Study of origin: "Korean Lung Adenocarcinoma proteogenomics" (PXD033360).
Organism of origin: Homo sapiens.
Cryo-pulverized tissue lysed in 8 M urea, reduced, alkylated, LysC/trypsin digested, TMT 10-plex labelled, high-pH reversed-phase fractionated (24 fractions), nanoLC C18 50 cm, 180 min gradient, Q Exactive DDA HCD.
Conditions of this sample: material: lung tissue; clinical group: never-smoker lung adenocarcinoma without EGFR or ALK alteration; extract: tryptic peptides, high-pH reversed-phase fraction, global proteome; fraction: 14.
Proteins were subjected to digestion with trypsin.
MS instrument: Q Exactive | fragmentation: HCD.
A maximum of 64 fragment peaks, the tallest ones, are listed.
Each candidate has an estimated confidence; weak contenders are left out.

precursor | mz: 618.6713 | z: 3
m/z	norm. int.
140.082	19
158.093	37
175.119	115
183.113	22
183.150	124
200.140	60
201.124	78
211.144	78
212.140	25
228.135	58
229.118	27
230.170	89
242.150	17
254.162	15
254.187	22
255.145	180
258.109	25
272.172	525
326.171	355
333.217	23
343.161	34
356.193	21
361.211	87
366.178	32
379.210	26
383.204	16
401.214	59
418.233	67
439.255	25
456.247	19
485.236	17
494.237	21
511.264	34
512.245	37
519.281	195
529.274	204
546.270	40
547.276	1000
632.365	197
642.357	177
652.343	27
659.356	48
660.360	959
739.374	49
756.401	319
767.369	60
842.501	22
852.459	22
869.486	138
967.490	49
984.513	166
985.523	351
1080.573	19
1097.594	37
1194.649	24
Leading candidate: (tmt)-MGELPLDINIQEPR (secure)
Modifications: a TMT 6/10/11-plex tag on the N-terminus | Precursor error: +0.1 ppm | Share of listed intensity explained: 94% | Cleavages seen: 13 of 13 | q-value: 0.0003 | Source protein: Sideroflexin-3 (SFXN3, Q9BWM7) | Order not fixed by the main ion series: none
Marked peaks:
158.093,y1-NH3
175.119,y1
183.150,internal LP-CO
200.140,internal IN-CO
201.124,internal LD-CO
211.144,internal LP
228.135,internal IN
229.118,internal LD
230.170,whole tag
242.150,internal IQ
254.162,y2-H2O
255.145,y2-NH3
258.109,internal QE
272.172,y2
326.171,internal PLD
333.217,a1
343.161,internal DIN
356.193,internal NIQ
361.211,b1
383.204,y3-H2O
401.214,y3
418.233,b2
439.255,internal LPLD
456.247,internal LDIN
485.236,internal NIQE
511.264,y4-H2O
512.245,y4-NH3
519.281,a3
529.274,y4
547.276,b3
632.365,a4
642.357,y5
660.360,b4
739.374,y6-NH3
756.401,y6
852.459,y7-NH3
869.486,y7
967.490,y8-NH3
984.513,y8
985.523,b7
1080.573,y9-NH3
1097.594,y9
1194.649,y10